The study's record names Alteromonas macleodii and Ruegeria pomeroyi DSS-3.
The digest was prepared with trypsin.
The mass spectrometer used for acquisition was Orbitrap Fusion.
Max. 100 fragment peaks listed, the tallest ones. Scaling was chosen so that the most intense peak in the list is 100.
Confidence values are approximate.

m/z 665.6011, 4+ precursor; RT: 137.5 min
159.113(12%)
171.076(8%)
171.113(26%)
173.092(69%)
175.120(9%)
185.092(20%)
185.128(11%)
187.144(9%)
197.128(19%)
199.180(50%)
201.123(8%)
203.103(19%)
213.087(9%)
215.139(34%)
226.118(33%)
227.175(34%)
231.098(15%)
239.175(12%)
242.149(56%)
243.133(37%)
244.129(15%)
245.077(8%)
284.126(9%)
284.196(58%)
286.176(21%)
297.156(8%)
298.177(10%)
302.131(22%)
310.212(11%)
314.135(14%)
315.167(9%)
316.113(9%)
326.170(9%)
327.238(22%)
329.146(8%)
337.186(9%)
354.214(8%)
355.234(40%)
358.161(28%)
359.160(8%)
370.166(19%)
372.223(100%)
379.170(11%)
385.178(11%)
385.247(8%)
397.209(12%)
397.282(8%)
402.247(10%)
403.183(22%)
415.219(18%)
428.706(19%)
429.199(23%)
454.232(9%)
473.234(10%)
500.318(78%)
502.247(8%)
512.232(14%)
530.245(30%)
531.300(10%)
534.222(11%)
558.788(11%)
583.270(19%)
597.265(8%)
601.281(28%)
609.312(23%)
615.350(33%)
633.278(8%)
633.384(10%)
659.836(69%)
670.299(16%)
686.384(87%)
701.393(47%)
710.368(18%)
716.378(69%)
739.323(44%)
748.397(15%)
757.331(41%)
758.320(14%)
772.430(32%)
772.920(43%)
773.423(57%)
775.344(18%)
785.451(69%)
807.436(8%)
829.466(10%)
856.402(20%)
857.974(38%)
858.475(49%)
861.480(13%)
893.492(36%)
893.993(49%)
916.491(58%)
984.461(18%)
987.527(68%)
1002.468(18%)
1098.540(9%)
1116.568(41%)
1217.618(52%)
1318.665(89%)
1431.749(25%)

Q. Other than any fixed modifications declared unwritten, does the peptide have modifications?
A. No.

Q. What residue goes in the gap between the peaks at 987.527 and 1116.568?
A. For a gap of 129.041, the match is glutamate (E), with residue mass 129.043.

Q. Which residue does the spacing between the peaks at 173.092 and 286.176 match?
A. With a residue mass of 113.084, leucine or isoleucine (L/I) matches the gap of 113.084.

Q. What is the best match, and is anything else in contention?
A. TALEDASSVAGLLITTEAMVADKPQK
Match confidence: confident
Not ruled out: n/a

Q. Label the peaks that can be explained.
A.
372.22  y3
1318.67  y12
686.38  y6
500.32  y4
716.38  y13 2+
173.09  b2
785.45  y7
659.84  y12 2+
987.53  y9
916.49  y8
284.20  internal GLL
773.42  y14 2+ M+1
242.15  y4-NH3 2+
1217.62  y11
199.18  internal LL-CO
858.48  y16 2+ M+1
893.99  y17 2+ M+1
772.92  y14 2+
757.33  b8-H2O
1116.57  y10
355.23  internal AGLL
857.97  y16 2+
243.13  internal LE
893.49  y17 2+
227.18  internal LL
215.14  internal IT
226.12  internal PQ
615.35  y5
530.25  b5
358.16  internal LED
601.28  b6
171.11  internal VA
1431.75  y13
609.31  y11 2+
429.20  internal ALED
403.18  internal TTEA
286.18  b3
185.09  internal TT-H2O
856.40  b9-H2O
197.13  internal IT-H2O
203.10  internal TT
583.27  b6-H2O
775.34  b8
984.46  b11-H2O
415.22  b4
1002.47  b11
670.30  b7-H2O
244.13  internal DK
231.10  internal TE
512.23  b5-H2O
397.21  b4-H2O
185.13  internal AL
558.79  y10 2+
829.47  y15 2+
316.11  internal EDA
187.14  internal IT-CO
213.09  internal TE-H2O
315.17  internal ADK
397.28  internal GLLI
502.25  a5
245.08  internal ED
354.21  y3-H2O

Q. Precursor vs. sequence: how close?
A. The expected m/z is 665.6019, making the error -1.2 ppm.

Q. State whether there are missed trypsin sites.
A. Zero.

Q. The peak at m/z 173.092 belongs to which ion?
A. m/z 173.092: b2, the first 2 residues (TA), charge 1+.